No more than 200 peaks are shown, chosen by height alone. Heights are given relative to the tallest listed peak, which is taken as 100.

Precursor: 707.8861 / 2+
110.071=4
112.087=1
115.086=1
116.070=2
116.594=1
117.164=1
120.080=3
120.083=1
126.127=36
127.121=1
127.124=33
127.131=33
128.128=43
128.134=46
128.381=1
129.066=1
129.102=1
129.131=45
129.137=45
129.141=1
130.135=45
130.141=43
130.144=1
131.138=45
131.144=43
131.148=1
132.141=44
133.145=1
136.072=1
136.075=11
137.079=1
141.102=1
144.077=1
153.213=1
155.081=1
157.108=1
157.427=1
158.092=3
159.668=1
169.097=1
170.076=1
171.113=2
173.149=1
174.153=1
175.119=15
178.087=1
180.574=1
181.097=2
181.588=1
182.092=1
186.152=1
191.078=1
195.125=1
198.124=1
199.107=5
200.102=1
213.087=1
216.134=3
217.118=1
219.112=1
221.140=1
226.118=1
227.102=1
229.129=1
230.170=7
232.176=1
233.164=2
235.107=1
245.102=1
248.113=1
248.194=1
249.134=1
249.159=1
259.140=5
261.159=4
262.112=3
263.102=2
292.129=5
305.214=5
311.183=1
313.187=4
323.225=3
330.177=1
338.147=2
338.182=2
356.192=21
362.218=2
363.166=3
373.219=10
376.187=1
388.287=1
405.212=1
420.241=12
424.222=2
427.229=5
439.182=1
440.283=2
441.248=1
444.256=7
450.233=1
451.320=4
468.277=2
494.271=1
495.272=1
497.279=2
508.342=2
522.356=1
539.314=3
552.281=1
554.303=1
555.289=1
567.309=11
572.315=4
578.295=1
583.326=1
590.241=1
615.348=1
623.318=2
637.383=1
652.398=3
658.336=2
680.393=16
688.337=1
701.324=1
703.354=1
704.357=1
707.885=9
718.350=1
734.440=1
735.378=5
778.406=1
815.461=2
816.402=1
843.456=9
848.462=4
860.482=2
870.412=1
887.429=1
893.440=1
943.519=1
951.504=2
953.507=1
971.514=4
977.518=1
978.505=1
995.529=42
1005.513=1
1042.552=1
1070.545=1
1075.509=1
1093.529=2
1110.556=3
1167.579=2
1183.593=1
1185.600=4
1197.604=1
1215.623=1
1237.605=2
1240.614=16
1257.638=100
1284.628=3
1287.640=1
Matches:
1. [TMTpro]-DFLYQAPTR - 99%
PTMs: a TMTpro tag on the N-terminus
Molecular formula: C59[13C]7H100N14[15N]2O18
Precursor mass error: -0.0 ppm
Backbone bonds with an ion: 7 of 8
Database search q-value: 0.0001
Protein match: Transmembrane protein 161A (Tmem161a, Q8VCA6)
Taxon: Mus musculus
Measured neutral mass: 1413.758 Da
Stretches of unproven order: P7-T8
Marked peaks:
R-NH3 immonium: 112.087
F immonium: 120.080
reporter: 126.127
reporter: 127.121
reporter: 127.124
reporter: 127.131
reporter: 128.128
reporter: 128.134
reporter: 129.131
reporter: 129.137
reporter: 129.141
reporter: 130.135
reporter: 130.141
reporter: 130.144
reporter: 131.138
reporter: 131.144
reporter: 131.148
reporter: 132.141
reporter: 133.145
Y immonium: 136.075
Y immonium 13C: 137.079
int(AP-CO): 141.102
y1-H2O: 157.108
y1-NH3: 158.092
int(AP): 169.097
int(PT-CO): 171.113
y1: 175.119
int(PT-H2O): 181.097
int(PT): 199.107
int(QA): 200.102
int(FL-CO): 233.164
y2-NH3: 259.140
int(FL): 261.159
int(YQ): 292.129
tag ion: 305.214
y3-NH3: 356.192
int(YQA): 363.166
y3: 373.219
int(LYQ): 405.212
b1: 420.241
int(FLY): 424.222
y4-NH3: 427.229
y4: 444.256
a2: 539.314
int(FLYQ): 552.281
y5-H2O: 554.303
y5-NH3: 555.289
b2: 567.309
y5: 572.315
a3: 652.398
b3: 680.393
precursor(2+): 707.885
y6-NH3: 718.350
y6: 735.378
a4: 815.461
b4: 843.456
y7: 848.462
a5: 943.519
b5-H2O: 953.507
b5: 971.514
y8-H2O: 977.518
y8-NH3: 978.505
y8: 995.529
b6: 1042.552

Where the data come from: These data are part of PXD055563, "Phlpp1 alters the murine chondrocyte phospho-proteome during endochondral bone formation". Source species: Mus musculus. Proteolysis: trypsin. Run on Orbitrap Fusion Lumos.